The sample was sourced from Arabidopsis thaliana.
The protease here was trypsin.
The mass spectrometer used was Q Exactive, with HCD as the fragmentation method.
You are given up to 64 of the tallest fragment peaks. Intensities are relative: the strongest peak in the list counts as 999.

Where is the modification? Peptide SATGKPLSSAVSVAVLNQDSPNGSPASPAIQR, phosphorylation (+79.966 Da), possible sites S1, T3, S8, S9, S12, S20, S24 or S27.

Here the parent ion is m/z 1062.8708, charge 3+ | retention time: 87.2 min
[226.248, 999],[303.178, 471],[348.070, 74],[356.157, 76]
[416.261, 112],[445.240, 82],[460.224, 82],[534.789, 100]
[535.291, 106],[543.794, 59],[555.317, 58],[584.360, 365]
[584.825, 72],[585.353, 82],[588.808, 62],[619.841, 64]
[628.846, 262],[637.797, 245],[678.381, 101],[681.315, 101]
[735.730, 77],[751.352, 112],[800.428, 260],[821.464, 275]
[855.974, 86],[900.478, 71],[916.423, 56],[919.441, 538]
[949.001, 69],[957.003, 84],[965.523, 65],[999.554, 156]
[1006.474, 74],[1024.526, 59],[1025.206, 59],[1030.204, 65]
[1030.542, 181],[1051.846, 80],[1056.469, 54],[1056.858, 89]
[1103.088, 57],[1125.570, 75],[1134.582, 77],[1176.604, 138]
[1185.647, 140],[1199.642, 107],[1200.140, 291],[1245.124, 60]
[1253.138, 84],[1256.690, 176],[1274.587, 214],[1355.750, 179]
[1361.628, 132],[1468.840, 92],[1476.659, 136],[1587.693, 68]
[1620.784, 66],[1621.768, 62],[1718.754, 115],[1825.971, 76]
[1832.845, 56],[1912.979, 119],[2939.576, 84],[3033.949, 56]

On the basis of y8^2 at 460.224, y6 at 751.352 and y8 at 919.441, the site that fits is S27, not S24. What is seen for y12^2 at 637.797, y8 at 919.441 and y12 at 1274.587 fits S27 and does not fit S20. b14^2 at 628.846, y12^2 at 637.797 and y8 at 919.441: consistent with S27, not with S12. The residue carrying it is S27: SATGKPLSSAVSVAVLNQDSPNGSPAS[+79.9663]PAIQR.

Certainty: 99%
Fragment matches: y2 (303.18), int. SPNG (356.16), y3 (416.26), b5 (445.24), y8^2 (460.22), b12-H2O^2 (534.79), b12-H2O^2 M+1 (535.29), b12^2 (543.79), int. PLSSAV (555.32), y12-H3PO4^2 (588.81), b14-H2O^2 (619.84), b14^2 (628.85), y12^2 (637.80), b15^2 (678.38), y13^2 (681.32), y6 (751.35), y8-H3PO4 (821.46), b18^2 (855.97), b10 (900.48), y17^2 (916.42), y8 (919.44), b20^2 (957.00), y10-H3PO4 (965.52), b11 (999.55), y9 (1006.47), precursor-H3PO4^3 (1030.20), precursor-H3PO4^3 M+1 (1030.54), precursor-H2O^3 (1056.86), b24-H2O^2 (1125.57), b24^2 (1134.58), y12-H3PO4 (1176.60), b13 (1185.65), b27-H3PO4^2 (1253.14), b14 (1256.69), y12 (1274.59), b15 (1355.75), y13 (1361.63), b16 (1468.84), y14 (1476.66), y15-NH3 (1587.69), y16-H3PO4 (1620.78), y16 (1718.75), b19 (1825.97)